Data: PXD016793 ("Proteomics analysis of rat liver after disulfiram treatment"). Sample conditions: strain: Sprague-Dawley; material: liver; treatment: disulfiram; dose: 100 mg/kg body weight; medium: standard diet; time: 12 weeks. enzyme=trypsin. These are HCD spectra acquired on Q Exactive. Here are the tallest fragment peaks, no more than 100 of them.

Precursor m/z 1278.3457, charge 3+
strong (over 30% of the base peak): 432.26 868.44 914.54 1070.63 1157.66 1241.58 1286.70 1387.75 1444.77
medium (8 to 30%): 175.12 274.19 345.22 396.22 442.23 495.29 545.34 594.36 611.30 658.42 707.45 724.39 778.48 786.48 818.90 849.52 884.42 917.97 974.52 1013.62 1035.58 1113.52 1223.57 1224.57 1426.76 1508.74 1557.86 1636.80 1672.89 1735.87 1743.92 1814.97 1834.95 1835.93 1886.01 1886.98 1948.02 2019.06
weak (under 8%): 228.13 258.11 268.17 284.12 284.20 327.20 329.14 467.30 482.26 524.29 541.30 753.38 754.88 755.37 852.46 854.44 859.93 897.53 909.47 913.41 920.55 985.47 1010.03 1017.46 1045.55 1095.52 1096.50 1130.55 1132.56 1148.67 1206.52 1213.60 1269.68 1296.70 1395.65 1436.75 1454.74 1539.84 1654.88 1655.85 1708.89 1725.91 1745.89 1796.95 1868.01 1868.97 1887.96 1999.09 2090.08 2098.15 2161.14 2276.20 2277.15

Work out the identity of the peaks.
175.12 y_1, 274.19 y_2, 345.22 y_3, 432.26 y_4, 545.34 y_5, 658.42 y_6, 786.48 y_7, 914.54 y_8, 1013.62 y_9, 1070.63 y_10, 1157.66 y_11, 1286.70 y_12, 1387.75 y_13, 1444.77 y_14, 1557.86 y_15, 1672.89 y_16, 1743.92 y_17, 1814.97 y_18, 1886.01 y_19, 1999.09 y_20, 2098.15 y_21, 482.26 b_4, 611.30 b_5, 724.39 b_6, 884.42 b_7, 985.47 b_8, 1113.52 b_9, 1241.58 b_10, 1395.65 b_12, 1508.74 b_13, 754.88 b_13 2+, 1636.80 b_14, 818.90 b_14 2+, 1735.87 b_15, 868.44 b_15 2+, 1834.95 b_16, 917.97 b_16 2+, 1948.02 b_17, 974.52 b_17 2+, 2019.06 b_18, 1010.03 b_18 2+, 2090.08 b_19, 1045.55 b_19 2+, 2161.14 b_20, 1269.68 y_12-NH3, 1426.76 y_14-H2O, 1539.84 y_15-H2O, 1654.88 y_16-H2O, 1655.85 y_16-NH3, 1725.91 y_17-H2O, 1796.95 y_18-H2O, 1868.97 y_19-NH3, 1095.52 b_9-H2O, 1096.50 b_9-NH3, 1223.57 b_10-H2O, 859.93 b_15-NH3 2+, 228.13 int QV, 258.11 int AAD, 268.17 int PGL, 284.20 int VLA, 327.20 int QVV, 329.14 int AAAD, 396.22 int QPGL, 495.29 int PGLQV, 594.36 int PGLQVV, 1224.57 b_10-H2O M+1

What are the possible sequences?
1) [-17.0265]-QLKEELC[+57.0215]TQQPGLQVVLAAADLGTESGVQQLLSAVR (99%)

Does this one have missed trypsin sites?
The sequence shows 1: after K3.